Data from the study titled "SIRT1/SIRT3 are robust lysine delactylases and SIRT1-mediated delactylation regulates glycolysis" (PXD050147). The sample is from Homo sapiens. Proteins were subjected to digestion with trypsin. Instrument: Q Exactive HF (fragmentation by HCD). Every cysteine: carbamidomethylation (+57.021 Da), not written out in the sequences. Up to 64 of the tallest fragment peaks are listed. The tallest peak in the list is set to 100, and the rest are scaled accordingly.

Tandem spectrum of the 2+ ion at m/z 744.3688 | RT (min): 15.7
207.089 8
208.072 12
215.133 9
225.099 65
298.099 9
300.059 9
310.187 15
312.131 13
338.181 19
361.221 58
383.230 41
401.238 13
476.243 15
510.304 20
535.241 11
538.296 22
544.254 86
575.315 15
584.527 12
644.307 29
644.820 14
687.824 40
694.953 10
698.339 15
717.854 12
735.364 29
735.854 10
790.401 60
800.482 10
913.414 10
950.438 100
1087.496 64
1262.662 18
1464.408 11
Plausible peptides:
  LSK[+72.0211]HCSQVDSVR | moderate, 75%
Precursor neutral mass: 1486.723 Da
Peaks accounted for: 298.099 = internal-HC; 310.187 = internal-K[+72.0211]H-CO; 338.181 = internal-K[+72.0211]H; 361.221 = y3; 383.230 = b3-H2O; 401.238 = b3; 476.243 = y4; 510.304 = a4; 535.241 = y9-H2O++; 538.296 = b4; 544.254 = y9++; 575.315 = y5; 644.307 = y10++; 687.824 = y11++; 698.339 = b5; 735.364 = prec-H2O++; 735.854 = prec-NH3++; 790.401 = y7; 913.414 = b7; 950.438 = y8; 1087.496 = y9